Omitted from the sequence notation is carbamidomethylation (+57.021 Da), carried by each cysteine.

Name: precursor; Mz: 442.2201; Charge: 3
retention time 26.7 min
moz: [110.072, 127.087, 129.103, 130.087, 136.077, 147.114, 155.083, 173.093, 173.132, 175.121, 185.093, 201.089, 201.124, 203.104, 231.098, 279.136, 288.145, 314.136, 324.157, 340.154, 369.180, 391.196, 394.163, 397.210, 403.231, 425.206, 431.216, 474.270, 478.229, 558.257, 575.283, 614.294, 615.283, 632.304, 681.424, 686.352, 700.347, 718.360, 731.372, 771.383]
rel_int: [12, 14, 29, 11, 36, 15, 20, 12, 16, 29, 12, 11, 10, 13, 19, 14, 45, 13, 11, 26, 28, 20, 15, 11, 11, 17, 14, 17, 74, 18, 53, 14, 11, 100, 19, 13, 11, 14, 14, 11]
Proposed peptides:
#1 VTTEYVGPSSER (0.99)
Modifications: none | Elemental formula: C56H89N15O22 | Matched intensity: 66% | Protein: Thrombospondin-2 (THBS2, P35442) | Precursor neutral mass: 1323.638 Da | Order taken from the database: V1-T2, T3-E4, S10-E11
Annotation: 127.087: internal GP-CO | 136.077: imm. Y | 155.083: internal GP | 173.132: a2 | 175.121: y1 | 185.093: internal PS | 201.124: b2 | 203.104: internal TT | 231.098: internal TE | 279.136: y5-H2O 2+ | 288.145: y5 2+ | 391.196: y3 | 394.163: internal TEY | 431.216: b4 | 478.229: y4 | 558.257: y5-NH3 | 575.283: y5 | 614.294: y6-H2O | 615.283: y6-NH3 | 632.304: y6 | 731.372: y7

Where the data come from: The sample was prepared from Homo sapiens. Fragmented by HCD.